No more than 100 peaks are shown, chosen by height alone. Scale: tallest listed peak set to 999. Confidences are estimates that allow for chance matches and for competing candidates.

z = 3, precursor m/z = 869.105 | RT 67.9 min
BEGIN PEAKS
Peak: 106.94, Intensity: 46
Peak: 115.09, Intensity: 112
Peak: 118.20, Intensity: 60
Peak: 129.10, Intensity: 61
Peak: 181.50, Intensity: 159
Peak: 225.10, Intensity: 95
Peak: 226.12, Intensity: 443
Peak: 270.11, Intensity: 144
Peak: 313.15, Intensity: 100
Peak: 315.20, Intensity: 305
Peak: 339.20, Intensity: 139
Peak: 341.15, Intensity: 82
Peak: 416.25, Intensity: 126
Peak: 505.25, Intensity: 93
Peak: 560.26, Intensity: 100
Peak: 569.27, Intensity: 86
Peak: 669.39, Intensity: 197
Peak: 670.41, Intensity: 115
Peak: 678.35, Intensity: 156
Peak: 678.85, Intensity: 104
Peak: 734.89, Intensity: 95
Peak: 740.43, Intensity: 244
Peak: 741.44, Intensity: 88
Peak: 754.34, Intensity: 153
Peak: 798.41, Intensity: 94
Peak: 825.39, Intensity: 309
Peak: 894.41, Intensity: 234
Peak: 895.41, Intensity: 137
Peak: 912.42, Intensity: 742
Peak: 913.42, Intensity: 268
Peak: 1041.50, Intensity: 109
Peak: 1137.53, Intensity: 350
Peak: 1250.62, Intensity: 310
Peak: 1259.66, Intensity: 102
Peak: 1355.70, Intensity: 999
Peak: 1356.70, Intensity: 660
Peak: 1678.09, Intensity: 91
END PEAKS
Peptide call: HSQGSSLGASPQLPGDAFQAGPVTPAK (prob. 90%)
PTMs: none
Chemical formula: C113H177N33O38
Explained intensity: 87%
Taxon: Toxoplasma gondii
Precursor neutral mass: 2604.293 Da
Residues whose order the peaks leave open: H1-S2, Q3-G8, P11-Q12, P14-Q19, G21-V23, P25-K27
Marked peaks: 129.10 -> y1-H2O, 225.10 -> b2, 226.12 -> int(PQ), 270.11 -> int(PGD), 313.15 -> int(SPQ), 315.20 -> y3, 339.20 -> int(PQL), 341.15 -> int(PGDA), 416.25 -> y4, 560.26 -> b12-H2O++, 569.27 -> b12++, 669.39 -> y7, 678.35 -> y14++, 678.85 -> y14++ iso1, 734.89 -> y15++, 740.43 -> y8, 741.44 -> y8 iso1, 754.34 -> b8, 825.39 -> b9, 894.41 -> b10-H2O, 895.41 -> b10-H2O iso1, 912.42 -> b10, 913.42 -> b10 iso1, 1137.53 -> b12, 1250.62 -> b13, 1355.70 -> y14, 1356.70 -> y14 iso1

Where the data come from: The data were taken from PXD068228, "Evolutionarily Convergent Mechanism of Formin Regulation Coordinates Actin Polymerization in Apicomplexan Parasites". Biological source: Toxoplasma gondii ME49. Cleavage enzyme: trypsin. Analysis was carried out on Orbitrap Eclipse.